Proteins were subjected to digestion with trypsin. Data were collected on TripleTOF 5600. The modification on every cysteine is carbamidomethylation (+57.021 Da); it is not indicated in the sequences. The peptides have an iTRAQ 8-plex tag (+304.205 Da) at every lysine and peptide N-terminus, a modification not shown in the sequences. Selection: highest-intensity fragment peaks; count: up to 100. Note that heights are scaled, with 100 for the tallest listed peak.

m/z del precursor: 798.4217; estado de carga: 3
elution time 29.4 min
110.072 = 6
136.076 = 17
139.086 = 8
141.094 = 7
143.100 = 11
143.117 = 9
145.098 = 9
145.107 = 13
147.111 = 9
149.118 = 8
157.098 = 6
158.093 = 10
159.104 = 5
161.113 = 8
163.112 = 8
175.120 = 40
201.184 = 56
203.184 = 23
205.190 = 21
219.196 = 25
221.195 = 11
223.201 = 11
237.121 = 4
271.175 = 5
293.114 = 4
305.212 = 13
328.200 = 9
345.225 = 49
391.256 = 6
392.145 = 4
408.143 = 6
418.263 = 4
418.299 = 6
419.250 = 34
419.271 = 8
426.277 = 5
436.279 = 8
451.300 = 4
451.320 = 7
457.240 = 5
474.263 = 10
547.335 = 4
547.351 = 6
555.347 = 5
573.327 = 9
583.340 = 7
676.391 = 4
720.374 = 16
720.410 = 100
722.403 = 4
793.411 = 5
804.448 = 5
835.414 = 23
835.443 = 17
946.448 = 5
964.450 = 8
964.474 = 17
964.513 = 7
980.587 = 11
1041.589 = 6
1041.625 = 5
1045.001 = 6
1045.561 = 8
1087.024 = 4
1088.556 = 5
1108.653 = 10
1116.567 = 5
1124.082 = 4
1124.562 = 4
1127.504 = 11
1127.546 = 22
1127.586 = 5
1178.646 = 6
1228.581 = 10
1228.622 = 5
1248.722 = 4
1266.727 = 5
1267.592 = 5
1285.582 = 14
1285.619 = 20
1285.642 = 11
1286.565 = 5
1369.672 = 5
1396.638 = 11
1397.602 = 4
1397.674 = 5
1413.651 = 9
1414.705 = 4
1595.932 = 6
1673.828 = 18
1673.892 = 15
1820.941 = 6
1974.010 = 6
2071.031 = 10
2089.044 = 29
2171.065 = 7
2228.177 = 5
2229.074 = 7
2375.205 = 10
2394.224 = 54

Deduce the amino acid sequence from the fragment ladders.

Since the precursor at m/z 798.4217 has charge 3+, its neutral mass is 2392.243 Da.

The y series is read from the C-terminus and starts from water plus a proton (19.018):
y1 175.120: +156.102 = R
y3 345.225: +170.105 = a gap (could be A + V, or G + L/I, in either order)
y4 474.263: +129.038 = E
y5 573.327: +99.064 = V
y6 720.410: +147.083 = F
y7 835.443: +115.033 = D
y8 964.474: +129.031 = E
y9 1127.546: +163.072 = Y
y10 1228.581: +101.035 = T
y11 1285.619: +57.038 = G
Beyond the last y ion, up to the whole peptide (MH+): 1107.63 = an open gap

b ladder as read from the N-terminus, with a proton (1.007) as the base:
b1 419.250: +418.243 = N with the terminal +304.21
b3 980.587: +561.337 = a gap (could be E + K(+304.21), in either order)
b4 1108.653: +128.066 = Q
b6 1266.727: +158.074 = a gap (could be A + S, or G + T, in either order)
b? 1820.941: +554.214 = an open gap

From these steps alone: N[561.337 Da]QGTYEDFVE[170.105 Da]R.

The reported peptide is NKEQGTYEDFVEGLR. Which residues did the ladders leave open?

Gap 561.337 -> K(itraq8)E (561.343)
Gap 170.105 -> GL (170.106)
Calculated mass 2392.248 Da; observed 2392.243 Da.

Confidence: very high, 99%
Identified fragments: 136.076 imm(Y), 158.093 y1-17, 175.120 y1, 271.175 y2-17, 293.114 YE internal, 305.212 whole tag, 328.200 y3-17, 345.225 y3, 391.256 a1, 392.145 EDF internal, 419.250 b1, 426.277 b2(2+), 457.240 y4-17, 474.263 y4, 573.327 y5, 583.340 b5(2+), 720.410 y6, 835.443 y7, 946.448 y8-18, 964.474 y8, 980.587 b3, 1045.001 b13-17(2+), 1108.653 b4, 1127.546 y9, 1228.581 y10, 1248.722 b6-18, 1266.727 b6, 1267.592 y11-18, 1285.619 y11, 1396.638 y12-17, 1413.651 y12, 1673.828 b9, 1820.941 b10, 2089.044 b13-17